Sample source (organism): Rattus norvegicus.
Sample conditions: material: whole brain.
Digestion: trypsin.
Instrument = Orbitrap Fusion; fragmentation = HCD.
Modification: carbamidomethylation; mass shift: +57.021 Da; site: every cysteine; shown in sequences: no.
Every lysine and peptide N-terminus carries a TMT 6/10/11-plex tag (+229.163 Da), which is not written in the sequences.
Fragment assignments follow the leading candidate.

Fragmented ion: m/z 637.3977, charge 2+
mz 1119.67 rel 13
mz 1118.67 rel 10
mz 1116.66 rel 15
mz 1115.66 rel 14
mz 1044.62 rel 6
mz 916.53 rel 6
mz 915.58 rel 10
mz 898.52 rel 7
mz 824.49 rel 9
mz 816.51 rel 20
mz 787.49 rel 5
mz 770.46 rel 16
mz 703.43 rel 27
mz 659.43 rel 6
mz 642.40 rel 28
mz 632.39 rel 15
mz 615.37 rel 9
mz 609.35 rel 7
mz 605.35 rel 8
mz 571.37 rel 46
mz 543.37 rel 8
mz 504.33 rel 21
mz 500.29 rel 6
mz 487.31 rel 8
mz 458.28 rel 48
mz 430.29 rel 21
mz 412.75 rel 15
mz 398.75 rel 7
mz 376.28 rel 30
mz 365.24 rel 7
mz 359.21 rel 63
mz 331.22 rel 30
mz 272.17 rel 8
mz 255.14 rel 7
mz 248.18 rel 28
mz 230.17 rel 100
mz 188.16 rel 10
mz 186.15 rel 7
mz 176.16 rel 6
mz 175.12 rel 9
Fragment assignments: 376.28 is y1, 504.33 is y2, 632.39 is y3, 703.43 is y4, 816.51 is y5, 915.58 is y6, 359.21 is b1, 458.28 is b2, 571.37 is b3, 642.40 is b4, 770.46 is b5, 898.52 is b6, 487.31 is y2-NH3, 615.37 is y3-NH3, 331.22 is a1, 430.29 is a2, 543.37 is a3, 230.17 is whole tag
Top hit: EVLAQQK
Assignment confidence: secure
Mods: only the fixed ones
Formula: C51[13C]8H102N12[15N]2O16
Error: +0.1 ppm
Explained intensity: 71%
Bonds covered: 6 of 6
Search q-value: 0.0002
Neutral mass: 1272.781 Da